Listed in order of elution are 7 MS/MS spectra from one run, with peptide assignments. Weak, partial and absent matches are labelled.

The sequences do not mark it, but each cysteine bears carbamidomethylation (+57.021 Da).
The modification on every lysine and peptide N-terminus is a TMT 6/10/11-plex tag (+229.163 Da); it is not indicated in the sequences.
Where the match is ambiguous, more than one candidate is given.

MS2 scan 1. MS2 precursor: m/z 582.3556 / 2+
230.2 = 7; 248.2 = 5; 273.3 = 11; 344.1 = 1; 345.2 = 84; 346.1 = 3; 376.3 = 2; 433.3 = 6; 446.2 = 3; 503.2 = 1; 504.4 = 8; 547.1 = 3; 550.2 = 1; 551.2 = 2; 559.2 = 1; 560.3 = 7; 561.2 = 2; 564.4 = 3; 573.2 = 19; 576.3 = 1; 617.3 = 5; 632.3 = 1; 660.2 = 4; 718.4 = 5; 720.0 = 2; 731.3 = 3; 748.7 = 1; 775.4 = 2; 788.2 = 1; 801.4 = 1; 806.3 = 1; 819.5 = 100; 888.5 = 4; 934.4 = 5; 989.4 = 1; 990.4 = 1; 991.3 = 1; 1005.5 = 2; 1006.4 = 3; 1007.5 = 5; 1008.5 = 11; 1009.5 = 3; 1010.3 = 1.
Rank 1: N[Deamidated]TTLAGK 99%
Share of listed intensity explained: 72%
Species: Paratrimastix pyriformis
Neutral mass: 1162.697 Da
Peaks accounted for:
230.2 = 7 [?]; 248.2 = 5 [?]; 273.3 = 11 [?]; 344.1 = 1 [?]; 345.2 = 84 [b(1)]; 346.1 = 3 [?]; 376.3 = 2 [y(1)]; 433.3 = 6 [y(2)]; 446.2 = 3 [b(2)]; 503.2 = 1 [?]; 504.4 = 8 [y(3)]; 547.1 = 3 [b(3)]; 550.2 = 1 [?]; 551.2 = 2 [?]; 559.2 = 1 [?]; 560.3 = 7 [?]; 561.2 = 2 [?]; 564.4 = 3 [?]; 573.2 = 19 [parent-H2O++]; 576.3 = 1 [?]; 617.3 = 5 [y(4)]; 632.3 = 1 [?]; 660.2 = 4 [b(4)]; 718.4 = 5 [y(5)]; 720.0 = 2 [?]; 731.3 = 3 [b(5)]; 748.7 = 1 [?]; 775.4 = 2 [?]; 788.2 = 1 [?]; 801.4 = 1 [?]; 806.3 = 1 [?]; 819.5 = 100 [y(6)]; 888.5 = 4 [?]; 934.4 = 5 [?]; 989.4 = 1 [?]; 990.4 = 1 [?]; 991.3 = 1 [?]; 1005.5 = 2 [?]; 1006.4 = 3 [?]; 1007.5 = 5 [?]; 1008.5 = 11 [?]; 1009.5 = 3 [?]; 1010.3 = 1 [?].

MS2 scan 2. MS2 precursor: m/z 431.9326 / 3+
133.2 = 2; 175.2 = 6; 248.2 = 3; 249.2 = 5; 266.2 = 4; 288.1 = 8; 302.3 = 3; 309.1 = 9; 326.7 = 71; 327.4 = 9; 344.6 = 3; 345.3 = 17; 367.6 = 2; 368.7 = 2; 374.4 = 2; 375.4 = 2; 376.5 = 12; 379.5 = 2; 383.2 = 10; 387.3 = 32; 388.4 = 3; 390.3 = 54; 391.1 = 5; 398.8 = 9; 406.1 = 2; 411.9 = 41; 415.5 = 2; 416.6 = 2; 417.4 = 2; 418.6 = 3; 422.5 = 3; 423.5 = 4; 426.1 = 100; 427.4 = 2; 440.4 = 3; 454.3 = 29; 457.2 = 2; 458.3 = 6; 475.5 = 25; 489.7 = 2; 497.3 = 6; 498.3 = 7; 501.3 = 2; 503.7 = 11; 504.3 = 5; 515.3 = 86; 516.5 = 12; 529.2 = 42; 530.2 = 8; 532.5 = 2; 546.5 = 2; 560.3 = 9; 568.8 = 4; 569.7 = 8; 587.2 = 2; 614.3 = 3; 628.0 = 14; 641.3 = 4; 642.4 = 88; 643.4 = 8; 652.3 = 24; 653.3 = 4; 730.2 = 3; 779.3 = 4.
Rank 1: DLAIHQVLR 99%
Share of listed intensity explained: 76%
Species: Paratrimastix pyriformis
Neutral mass: 1292.776 Da
Peaks accounted for:
133.2 = 2 [?]; 175.2 = 6 [?]; 248.2 = 3 [?]; 249.2 = 5 [?]; 266.2 = 4 [?]; 288.1 = 8 [y(2)]; 302.3 = 3 [?]; 309.1 = 9 [?]; 326.7 = 71 [y(5)++]; 327.4 = 9 [?]; 344.6 = 3 [?]; 345.3 = 17 [b(1)]; 367.6 = 2 [?]; 368.7 = 2 [?]; 374.4 = 2 [?]; 375.4 = 2 [?]; 376.5 = 12 [?]; 379.5 = 2 [?]; 383.2 = 10 [y(6)++]; 387.3 = 32 [y(3)]; 388.4 = 3 [y(3) iso1]; 390.3 = 54 [b(5)++]; 391.1 = 5 [?]; 398.8 = 9 [?]; 406.1 = 2 [?]; 411.9 = 41 [?]; 415.5 = 2 [?]; 416.6 = 2 [?]; 417.4 = 2 [?]; 418.6 = 3 [?]; 422.5 = 3 [?]; 423.5 = 4 [?]; 426.1 = 100 [parent-H2O+++]; 427.4 = 2 [?]; 440.4 = 3 [?]; 454.3 = 29 [b(6)++]; 457.2 = 2 [?]; 458.3 = 6 [b(2)]; 475.5 = 25 [y(8)++]; 489.7 = 2 [?]; 497.3 = 6 [?]; 498.3 = 7 [y(4)-NH3]; 501.3 = 2 [a(3)]; 503.7 = 11 [b(7)++]; 504.3 = 5 [?]; 515.3 = 86 [y(4)]; 516.5 = 12 [y(4) iso1]; 529.2 = 42 [b(3)]; 530.2 = 8 [b(3) iso1]; 532.5 = 2 [?]; 546.5 = 2 [?]; 560.3 = 9 [b(8)++]; 568.8 = 4 [?]; 569.7 = 8 [?]; 587.2 = 2 [?]; 614.3 = 3 [?]; 628.0 = 14 [?]; 641.3 = 4 [?]; 642.4 = 88 [b(4)]; 643.4 = 8 [b(4) iso1]; 652.3 = 24 [y(5)]; 653.3 = 4 [y(5) iso1]; 730.2 = 3 [?]; 779.3 = 4 [?].

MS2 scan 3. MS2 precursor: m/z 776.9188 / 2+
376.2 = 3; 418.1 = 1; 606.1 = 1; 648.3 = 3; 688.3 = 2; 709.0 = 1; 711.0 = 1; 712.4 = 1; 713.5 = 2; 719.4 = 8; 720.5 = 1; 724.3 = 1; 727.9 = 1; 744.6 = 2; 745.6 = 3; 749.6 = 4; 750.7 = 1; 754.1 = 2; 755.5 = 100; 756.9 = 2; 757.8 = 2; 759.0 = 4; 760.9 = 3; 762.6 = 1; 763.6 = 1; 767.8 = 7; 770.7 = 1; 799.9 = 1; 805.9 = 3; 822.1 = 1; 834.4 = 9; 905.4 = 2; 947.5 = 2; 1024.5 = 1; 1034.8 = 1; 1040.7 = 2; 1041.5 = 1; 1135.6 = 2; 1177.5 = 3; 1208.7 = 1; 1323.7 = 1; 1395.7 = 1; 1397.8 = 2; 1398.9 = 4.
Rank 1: GMTEADLTEK 99%
Share of listed intensity explained: 17%
Species: Paratrimastix pyriformis
Neutral mass: 1551.823 Da
Peaks accounted for:
376.2 = 3 [y(1)]; 418.1 = 1 [?]; 606.1 = 1 [?]; 648.3 = 3 [b(4)]; 688.3 = 2 [?]; 709.0 = 1 [?]; 711.0 = 1 [?]; 712.4 = 1 [?]; 713.5 = 2 [?]; 719.4 = 8 [y(4) or b(5)]; 720.5 = 1 [?]; 724.3 = 1 [?]; 727.9 = 1 [?]; 744.6 = 2 [?]; 745.6 = 3 [?]; 749.6 = 4 [?]; 750.7 = 1 [?]; 754.1 = 2 [?]; 755.5 = 100 [?]; 756.9 = 2 [?]; 757.8 = 2 [?]; 759.0 = 4 [?]; 760.9 = 3 [?]; 762.6 = 1 [?]; 763.6 = 1 [?]; 767.8 = 7 [parent-H2O++]; 770.7 = 1 [?]; 799.9 = 1 [?]; 805.9 = 3 [?]; 822.1 = 1 [?]; 834.4 = 9 [b(6) or y(5)]; 905.4 = 2 [?]; 947.5 = 2 [?]; 1024.5 = 1 [?]; 1034.8 = 1 [?]; 1040.7 = 2 [?]; 1041.5 = 1 [?]; 1135.6 = 2 [y(8)]; 1177.5 = 3 [b(9)]; 1208.7 = 1 [?]; 1323.7 = 1 [?]; 1395.7 = 1 [?]; 1397.8 = 2 [?]; 1398.9 = 4 [?].

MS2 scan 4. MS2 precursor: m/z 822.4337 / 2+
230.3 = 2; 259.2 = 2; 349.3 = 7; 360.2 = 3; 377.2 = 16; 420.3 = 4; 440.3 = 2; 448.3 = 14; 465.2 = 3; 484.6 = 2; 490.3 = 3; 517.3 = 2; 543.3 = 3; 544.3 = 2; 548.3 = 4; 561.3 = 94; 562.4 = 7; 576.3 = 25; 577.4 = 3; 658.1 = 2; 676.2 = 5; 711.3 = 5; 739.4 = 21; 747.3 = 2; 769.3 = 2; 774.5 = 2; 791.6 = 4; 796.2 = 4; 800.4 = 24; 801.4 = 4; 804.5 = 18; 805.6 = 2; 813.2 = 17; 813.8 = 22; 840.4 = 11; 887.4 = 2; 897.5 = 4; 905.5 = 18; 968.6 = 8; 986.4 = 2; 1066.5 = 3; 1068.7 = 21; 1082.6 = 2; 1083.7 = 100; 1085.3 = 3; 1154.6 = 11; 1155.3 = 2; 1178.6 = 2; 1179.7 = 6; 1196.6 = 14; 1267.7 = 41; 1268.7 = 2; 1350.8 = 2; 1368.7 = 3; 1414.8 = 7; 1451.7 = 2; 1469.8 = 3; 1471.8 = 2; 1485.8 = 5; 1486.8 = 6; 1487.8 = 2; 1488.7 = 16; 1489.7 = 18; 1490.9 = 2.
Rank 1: FAQYTGAN[Deamidated]ALTTR 99%
Share of listed intensity explained: 77%
Species: Paratrimastix pyriformis
Neutral mass: 1642.853 Da
Peaks accounted for:
230.3 = 2 [?]; 259.2 = 2 [y(2)-NH3]; 349.3 = 7 [a(1)]; 360.2 = 3 [y(3)-NH3]; 377.2 = 16 [y(3) or b(1)]; 420.3 = 4 [a(2)]; 440.3 = 2 [?]; 448.3 = 14 [b(2)]; 465.2 = 3 [?]; 484.6 = 2 [?]; 490.3 = 3 [y(4)]; 517.3 = 2 [?]; 543.3 = 3 [y(5)-H2O]; 544.3 = 2 [?]; 548.3 = 4 [a(3)]; 561.3 = 94 [y(5)]; 562.4 = 7 [y(5) iso1]; 576.3 = 25 [b(3)]; 577.4 = 3 [b(3) iso1]; 658.1 = 2 [?]; 676.2 = 5 [?]; 711.3 = 5 [?]; 739.4 = 21 [b(4)]; 747.3 = 2 [y(7)]; 769.3 = 2 [?]; 774.5 = 2 [?]; 791.6 = 4 [?]; 796.2 = 4 [?]; 800.4 = 24 [?]; 801.4 = 4 [?]; 804.5 = 18 [y(8)]; 805.6 = 2 [y(8) iso1]; 813.2 = 17 [parent-H2O++]; 813.8 = 22 [?]; 840.4 = 11 [b(5)]; 887.4 = 2 [y(9)-H2O]; 897.5 = 4 [b(6)]; 905.5 = 18 [y(9)]; 968.6 = 8 [b(7)]; 986.4 = 2 [?]; 1066.5 = 3 [b(8)-NH3]; 1068.7 = 21 [y(10)]; 1082.6 = 2 [?]; 1083.7 = 100 [b(8)]; 1085.3 = 3 [?]; 1154.6 = 11 [b(9)]; 1155.3 = 2 [?]; 1178.6 = 2 [y(11)-H2O]; 1179.7 = 6 [y(11)-NH3]; 1196.6 = 14 [y(11)]; 1267.7 = 41 [y(12)]; 1268.7 = 2 [y(12) iso1]; 1350.8 = 2 [b(11)-H2O]; 1368.7 = 3 [b(11)]; 1414.8 = 7 [?]; 1451.7 = 2 [b(12)-H2O]; 1469.8 = 3 [b(12)]; 1471.8 = 2 [?]; 1485.8 = 5 [?]; 1486.8 = 6 [?]; 1487.8 = 2 [?]; 1488.7 = 16 [?]; 1489.7 = 18 [?]; 1490.9 = 2 [?].

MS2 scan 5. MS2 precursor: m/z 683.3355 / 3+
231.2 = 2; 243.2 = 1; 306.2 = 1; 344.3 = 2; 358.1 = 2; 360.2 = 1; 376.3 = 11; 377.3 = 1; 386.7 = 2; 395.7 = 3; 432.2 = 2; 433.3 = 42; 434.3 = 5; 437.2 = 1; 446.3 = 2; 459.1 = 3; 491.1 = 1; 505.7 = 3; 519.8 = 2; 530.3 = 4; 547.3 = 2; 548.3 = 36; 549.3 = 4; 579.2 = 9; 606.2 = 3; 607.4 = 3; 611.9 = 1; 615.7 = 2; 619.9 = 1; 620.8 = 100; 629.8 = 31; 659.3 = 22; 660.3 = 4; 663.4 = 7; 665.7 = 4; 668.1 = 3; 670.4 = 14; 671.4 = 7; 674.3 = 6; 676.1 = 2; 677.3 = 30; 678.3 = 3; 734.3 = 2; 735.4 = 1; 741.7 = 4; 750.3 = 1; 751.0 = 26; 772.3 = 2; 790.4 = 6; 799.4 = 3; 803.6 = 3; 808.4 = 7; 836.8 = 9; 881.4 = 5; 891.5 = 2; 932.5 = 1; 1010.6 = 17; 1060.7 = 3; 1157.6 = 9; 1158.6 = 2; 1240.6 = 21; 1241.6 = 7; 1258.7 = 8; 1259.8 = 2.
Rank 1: EMQ[Deamidated]DFEFTIEDGK 60%; or anything else 40%
Neutral mass: 2046.985 Da
Peaks accounted for:
231.2 = 2 [?]; 243.2 = 1 [?]; 306.2 = 1 [?]; 344.3 = 2 [?]; 358.1 = 2 [?]; 360.2 = 1 [?]; 376.3 = 11 [y(1)]; 377.3 = 1 [y(1) iso1]; 386.7 = 2 [?]; 395.7 = 3 [y(5)++]; 432.2 = 2 [?]; 433.3 = 42 [y(2)]; 434.3 = 5 [y(2) iso1]; 437.2 = 1 [?]; 446.3 = 2 [y(6)++]; 459.1 = 3 [?]; 491.1 = 1 [?]; 505.7 = 3 [b(6)++]; 519.8 = 2 [?]; 530.3 = 4 [y(3)-H2O]; 547.3 = 2 [?]; 548.3 = 36 [y(3)]; 549.3 = 4 [y(3) iso1]; 579.2 = 9 [b(7)++]; 606.2 = 3 [?]; 607.4 = 3 [?]; 611.9 = 1 [?]; 615.7 = 2 [?]; 619.9 = 1 [?]; 620.8 = 100 [b(8)-H2O++]; 629.8 = 31 [b(8)++]; 659.3 = 22 [y(4)-H2O]; 660.3 = 4 [?]; 663.4 = 7 [?]; 665.7 = 4 [?]; 668.1 = 3 [?]; 670.4 = 14 [?]; 671.4 = 7 [?]; 674.3 = 6 [?]; 676.1 = 2 [?]; 677.3 = 30 [y(4)]; 678.3 = 3 [y(4) iso1]; 734.3 = 2 [b(4)]; 735.4 = 1 [?]; 741.7 = 4 [?]; 750.3 = 1 [?]; 751.0 = 26 [b(10)++]; 772.3 = 2 [?]; 790.4 = 6 [y(5)]; 799.4 = 3 [b(11)-H2O++]; 803.6 = 3 [?]; 808.4 = 7 [b(11)++]; 836.8 = 9 [b(12)++ or y(12)-H2O++]; 881.4 = 5 [b(5)]; 891.5 = 2 [y(6)]; 932.5 = 1 [?]; 1010.6 = 17 [b(6)]; 1060.7 = 3 [?]; 1157.6 = 9 [b(7)]; 1158.6 = 2 [b(7) iso1]; 1240.6 = 21 [b(8)-H2O]; 1241.6 = 7 [b(8)-H2O iso1]; 1258.7 = 8 [b(8)]; 1259.8 = 2 [b(8) iso1].

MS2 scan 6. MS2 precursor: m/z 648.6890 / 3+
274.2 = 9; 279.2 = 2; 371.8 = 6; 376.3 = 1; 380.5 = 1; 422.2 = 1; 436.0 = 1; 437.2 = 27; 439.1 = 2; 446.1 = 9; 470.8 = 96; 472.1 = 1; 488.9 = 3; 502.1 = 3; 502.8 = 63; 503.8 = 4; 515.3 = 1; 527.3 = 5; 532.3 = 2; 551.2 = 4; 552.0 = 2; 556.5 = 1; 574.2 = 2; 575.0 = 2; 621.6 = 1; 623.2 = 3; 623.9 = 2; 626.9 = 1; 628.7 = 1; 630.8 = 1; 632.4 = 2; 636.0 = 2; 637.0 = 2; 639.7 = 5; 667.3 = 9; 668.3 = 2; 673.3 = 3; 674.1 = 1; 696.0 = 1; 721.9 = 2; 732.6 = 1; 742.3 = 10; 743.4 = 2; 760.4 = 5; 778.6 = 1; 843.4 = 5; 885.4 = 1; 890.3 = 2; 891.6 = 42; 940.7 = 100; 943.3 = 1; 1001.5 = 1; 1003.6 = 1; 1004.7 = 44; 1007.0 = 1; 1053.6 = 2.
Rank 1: QESVSMIPPMLLDVR 99%
Share of listed intensity explained: 79%
Species: Paratrimastix pyriformis
Neutral mass: 1943.045 Da
Peaks accounted for:
274.2 = 9 [y(2)]; 279.2 = 2 [?]; 371.8 = 6 [?]; 376.3 = 1 [?]; 380.5 = 1 [?]; 422.2 = 1 [?]; 436.0 = 1 [?]; 437.2 = 27 [?]; 439.1 = 2 [?]; 446.1 = 9 [b(6)++]; 470.8 = 96 [y(8)++]; 472.1 = 1 [?]; 488.9 = 3 [?]; 502.1 = 3 [y(4)]; 502.8 = 63 [b(7)++]; 503.8 = 4 [?]; 515.3 = 1 [?]; 527.3 = 5 [y(9)++]; 532.3 = 2 [?]; 551.2 = 4 [b(8)++]; 552.0 = 2 [?]; 556.5 = 1 [?]; 574.2 = 2 [?]; 575.0 = 2 [?]; 621.6 = 1 [?]; 623.2 = 3 [?]; 623.9 = 2 [?]; 626.9 = 1 [?]; 628.7 = 1 [?]; 630.8 = 1 [?]; 632.4 = 2 [?]; 636.0 = 2 [?]; 637.0 = 2 [?]; 639.7 = 5 [?]; 667.3 = 9 [?]; 668.3 = 2 [?]; 673.3 = 3 [b(4)]; 674.1 = 1 [?]; 696.0 = 1 [?]; 721.9 = 2 [?]; 732.6 = 1 [?]; 742.3 = 10 [b(5)-H2O]; 743.4 = 2 [b(5)-H2O iso1]; 760.4 = 5 [b(5)]; 778.6 = 1 [?]; 843.4 = 5 [y(7)]; 885.4 = 1 [?]; 890.3 = 2 [?]; 891.6 = 42 [b(6)]; 940.7 = 100 [y(8)]; 943.3 = 1 [?]; 1001.5 = 1 [?]; 1003.6 = 1 [?]; 1004.7 = 44 [b(7)]; 1007.0 = 1 [?]; 1053.6 = 2 [?].

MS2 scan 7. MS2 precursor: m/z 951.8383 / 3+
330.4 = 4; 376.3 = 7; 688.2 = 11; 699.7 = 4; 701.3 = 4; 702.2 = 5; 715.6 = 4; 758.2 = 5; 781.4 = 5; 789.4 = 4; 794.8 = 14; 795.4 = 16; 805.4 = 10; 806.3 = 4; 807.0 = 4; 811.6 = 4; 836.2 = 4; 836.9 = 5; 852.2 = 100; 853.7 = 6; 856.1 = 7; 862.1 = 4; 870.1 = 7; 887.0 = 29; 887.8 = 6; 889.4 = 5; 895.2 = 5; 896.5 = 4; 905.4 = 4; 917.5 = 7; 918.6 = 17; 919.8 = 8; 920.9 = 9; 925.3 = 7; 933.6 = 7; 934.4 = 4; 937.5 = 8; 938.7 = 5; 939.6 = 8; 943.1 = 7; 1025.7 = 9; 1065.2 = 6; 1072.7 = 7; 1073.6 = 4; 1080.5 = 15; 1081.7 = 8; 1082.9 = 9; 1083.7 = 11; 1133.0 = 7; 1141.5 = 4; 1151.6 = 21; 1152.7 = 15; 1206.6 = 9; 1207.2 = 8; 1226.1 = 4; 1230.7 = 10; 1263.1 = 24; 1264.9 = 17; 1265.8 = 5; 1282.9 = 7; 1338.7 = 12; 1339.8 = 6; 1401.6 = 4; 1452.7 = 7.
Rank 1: AVYNQLFGTDIHLAYNDVFLPGR via the M+1 peak 98%
Share of listed intensity explained: 38%
Species: Paratrimastix pyriformis
Neutral mass: 2852.493 Da (M+1 peak)
Peaks accounted for:
330.4 = 4 [?]; 376.3 = 7 [?]; 688.2 = 11 [y(6)]; 699.7 = 4 [?]; 701.3 = 4 [?]; 702.2 = 5 [?]; 715.6 = 4 [?]; 758.2 = 5 [?]; 781.4 = 5 [?]; 789.4 = 4 [?]; 794.8 = 14 [?]; 795.4 = 16 [b(12)++]; 805.4 = 10 [b(5)]; 806.3 = 4 [b(5) iso1]; 807.0 = 4 [?]; 811.6 = 4 [?]; 836.2 = 4 [?]; 836.9 = 5 [?]; 852.2 = 100 [?]; 853.7 = 6 [?]; 856.1 = 7 [?]; 862.1 = 4 [?]; 870.1 = 7 [?]; 887.0 = 29 [b(14)++]; 887.8 = 6 [?]; 889.4 = 5 [?]; 895.2 = 5 [?]; 896.5 = 4 [?]; 905.4 = 4 [?]; 917.5 = 7 [y(8)]; 918.6 = 17 [b(6)]; 919.8 = 8 [?]; 920.9 = 9 [?]; 925.3 = 7 [?]; 933.6 = 7 [?]; 934.4 = 4 [?]; 937.5 = 8 [?]; 938.7 = 5 [?]; 939.6 = 8 [?]; 943.1 = 7 [?]; 1025.7 = 9 [b(16)++]; 1065.2 = 6 [?]; 1072.7 = 7 [?]; 1073.6 = 4 [?]; 1080.5 = 15 [y(9)]; 1081.7 = 8 [?]; 1082.9 = 9 [b(17)++]; 1083.7 = 11 [?]; 1133.0 = 7 [?]; 1141.5 = 4 [?]; 1151.6 = 21 [y(10)]; 1152.7 = 15 [y(10) iso1]; 1206.6 = 9 [b(9)-NH3 or b(19)++]; 1207.2 = 8 [?]; 1226.1 = 4 [?]; 1230.7 = 10 [?]; 1263.1 = 24 [b(20)++]; 1264.9 = 17 [y(11)]; 1265.8 = 5 [y(11) iso1]; 1282.9 = 7 [?]; 1338.7 = 12 [b(10)]; 1339.8 = 6 [?]; 1401.6 = 4 [?]; 1452.7 = 7 [?].

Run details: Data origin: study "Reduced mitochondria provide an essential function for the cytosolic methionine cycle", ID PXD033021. The sample was sourced from Paratrimastix pyriformis. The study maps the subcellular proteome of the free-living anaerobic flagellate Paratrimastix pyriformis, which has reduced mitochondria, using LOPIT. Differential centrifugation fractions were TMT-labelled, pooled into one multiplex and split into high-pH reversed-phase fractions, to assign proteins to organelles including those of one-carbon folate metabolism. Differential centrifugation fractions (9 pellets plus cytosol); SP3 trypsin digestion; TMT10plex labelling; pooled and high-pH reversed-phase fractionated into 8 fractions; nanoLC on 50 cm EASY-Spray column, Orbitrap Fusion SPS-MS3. Recorded for this sample: material: cells; tmt channels: differential centrifugation subcellular fractions (LOPIT). The proteins had been digested by trypsin. Spectra were acquired by CID fragmentation; the instrument was Orbitrap Fusion. Fragments were measured at unit resolution, so match them within 0.5 m/z.